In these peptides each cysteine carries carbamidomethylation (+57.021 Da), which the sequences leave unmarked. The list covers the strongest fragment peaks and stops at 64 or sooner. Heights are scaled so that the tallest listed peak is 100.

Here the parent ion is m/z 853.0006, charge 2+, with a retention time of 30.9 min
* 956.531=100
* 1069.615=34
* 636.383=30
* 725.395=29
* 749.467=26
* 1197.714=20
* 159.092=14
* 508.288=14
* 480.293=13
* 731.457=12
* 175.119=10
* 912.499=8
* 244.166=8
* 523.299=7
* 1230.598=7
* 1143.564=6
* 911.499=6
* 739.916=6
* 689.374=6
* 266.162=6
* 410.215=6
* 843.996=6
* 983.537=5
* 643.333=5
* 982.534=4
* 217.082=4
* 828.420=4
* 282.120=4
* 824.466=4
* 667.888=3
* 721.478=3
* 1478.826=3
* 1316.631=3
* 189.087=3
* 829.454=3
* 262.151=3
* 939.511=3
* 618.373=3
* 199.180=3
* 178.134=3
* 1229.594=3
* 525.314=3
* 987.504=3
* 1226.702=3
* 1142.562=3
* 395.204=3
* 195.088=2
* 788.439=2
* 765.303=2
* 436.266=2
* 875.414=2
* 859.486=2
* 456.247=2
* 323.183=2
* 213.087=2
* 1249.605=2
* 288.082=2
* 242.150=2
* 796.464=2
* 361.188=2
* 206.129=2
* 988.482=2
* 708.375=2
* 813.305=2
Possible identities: {"LLSGHKIPAVGLGTWR": "high"}
Modifications: none
Calculated mass: 1703.9835 Da
Precursor error: +1.8 ppm
Matched intensity: 68%
Neutral mass: 1703.987 Da
Fragment ions:
159.09: W immonium
175.12: y1
195.09: internal GH
199.18: a2
266.16: internal HK
282.12: internal SGH
323.18: internal GHK
395.20: internal LSGH
410.22: internal SGHK
436.27: internal GHKI
480.29: a5
508.29: b5
618.37: b6-H2O
636.38: b6
667.89: y12²⁺
689.37: y6
731.46: b7-H2O
739.92: y14²⁺
749.47: b7
788.44: y7
796.46: y15²⁺
844.00: prec-H2O²⁺
859.49: y8
939.51: y9-NH3
956.53: y9
1069.62: y10
1197.71: y11
1478.83: y14

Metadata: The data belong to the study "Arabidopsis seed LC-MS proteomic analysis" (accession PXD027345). This one is from Arabidopsis thaliana. The digest was prepared with trypsin. These are HCD spectra acquired on Q Exactive HF.